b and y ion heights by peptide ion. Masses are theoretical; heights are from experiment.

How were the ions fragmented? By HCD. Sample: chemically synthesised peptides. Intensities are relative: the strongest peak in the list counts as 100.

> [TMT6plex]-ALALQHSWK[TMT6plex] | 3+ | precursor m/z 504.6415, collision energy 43
301.207 20 b1
376.276 38 y1
393.727 3 y4²⁺
414.291 40 b2
432.269 2 b6²⁺
475.785 2 b7²⁺
485.328 100 b3
562.355 29 y2
598.413 42 b4
649.387 36 y3
726.471 20 b5
786.446 5 y4

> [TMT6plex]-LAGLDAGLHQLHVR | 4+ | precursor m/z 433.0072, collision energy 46
175.119 34 y1
206.127 2 y3²⁺
263.821 1 y6³⁺
274.187 13 y2
343.254 64 b1
395.228 12 y6²⁺
411.246 17 y3
414.291 66 b2
471.313 100 b3
524.330 26 y4
584.397 7 b4
652.389 37 y5
699.424 10 b5
789.448 13 y6
959.553 1 y8

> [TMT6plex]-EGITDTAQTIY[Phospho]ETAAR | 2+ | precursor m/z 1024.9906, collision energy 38
175.119 78 y1
246.156 23 y2
317.193 22 y3
359.213 69 b1
416.234 72 b2
418.241 51 y4
529.318 59 b3
547.283 10 y5
630.366 25 b4
745.393 100 b5
790.313 15 y6
846.441 29 b6
903.397 13 y7
917.478 36 b7
1004.445 20 y8
1045.536 27 b8
1146.584 20 b9
1203.541 11 y10
1259.668 9 b10
1304.588 38 y11
1419.615 8 y12
1520.663 18 y13
1690.768 9 y15
1874.862 6 b15

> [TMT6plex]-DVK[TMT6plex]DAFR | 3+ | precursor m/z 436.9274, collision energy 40
175.119 61 y1
322.187 6 y2
345.197 30 b1
393.224 63 y3
401.265 13 b3²⁺
433.258 3 y5²⁺
444.266 10 b2
458.779 100 b4²⁺
482.793 15 y6²⁺
494.297 19 b5²⁺
508.251 8 y4

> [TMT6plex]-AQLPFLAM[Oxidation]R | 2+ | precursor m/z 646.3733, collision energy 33
175.119 69 y1
301.207 61 b1
322.154 6 y2
393.191 4 y3
429.266 70 b2
542.350 100 b3
750.397 28 y6
786.471 48 b5
863.481 9 y7
899.555 31 b6
970.592 31 b7
991.539 13 y8
1117.628 9 b8

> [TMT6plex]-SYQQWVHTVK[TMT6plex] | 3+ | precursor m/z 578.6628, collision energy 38
317.202 9 b1
357.229 30 y4²⁺
376.276 63 y1
406.763 2 y5²⁺
475.344 60 y2
480.266 26 b2
499.803 2 y6²⁺
576.392 96 y3
579.798 7 b7²⁺
608.324 48 b3
630.322 5 b8²⁺
709.393 5 y9²⁺
713.451 58 y4
736.383 100 b4
812.519 10 y5
922.462 37 b5
1021.530 20 b6

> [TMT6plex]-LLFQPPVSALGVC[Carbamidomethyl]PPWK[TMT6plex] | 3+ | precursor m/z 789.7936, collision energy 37
330.208 17 y3²⁺
343.254 11 b1
376.276 27 y1
378.734 32 y4²⁺
456.338 13 b2
562.355 13 y2
603.407 17 b3
659.408 38 y3
731.465 100 b4
756.461 64 y4
828.518 3 b5
916.491 16 y5
1024.639 3 b7
1072.581 6 y7
1111.671 3 b8
1182.708 5 b9

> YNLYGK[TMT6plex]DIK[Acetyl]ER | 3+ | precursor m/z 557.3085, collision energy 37
175.119 45 y1
278.114 80 b2
304.162 4 y2
391.198 11 b3
474.267 17 y3
530.322 34 y6²⁺
558.832 100 y7²⁺
587.351 34 y4
640.364 75 y8²⁺
696.906 40 y9²⁺
702.378 17 y5
753.927 22 y10²⁺

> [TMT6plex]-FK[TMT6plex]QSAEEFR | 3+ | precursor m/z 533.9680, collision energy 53
175.119 100 y1
322.187 42 y2
367.752 15 b2²⁺
377.239 23 b1
431.781 17 b3²⁺
451.230 13 y3
475.297 18 b4²⁺
510.816 5 b5²⁺
575.337 2 b6²⁺
580.273 5 y4
651.310 3 y5
738.342 5 y6
866.400 2 y7

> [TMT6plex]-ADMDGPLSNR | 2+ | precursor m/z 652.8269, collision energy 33
175.119 17 y1
301.207 9 b1
416.234 30 b2
643.352 100 y6
662.302 83 b4
719.323 13 b5
889.420 9 y8
929.460 4 b7

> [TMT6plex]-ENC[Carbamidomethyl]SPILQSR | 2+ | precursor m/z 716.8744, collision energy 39
175.119 95 y1
262.151 24 y2
359.213 64 b1
390.210 16 y3
473.256 25 b2
503.294 16 y4
633.286 39 b3
713.430 47 y6
720.318 100 b4
800.462 27 y7
817.371 7 b5
930.455 78 b6
960.493 17 y8
1043.539 28 b7
1074.536 47 y9
1171.598 8 b8
1258.630 17 b9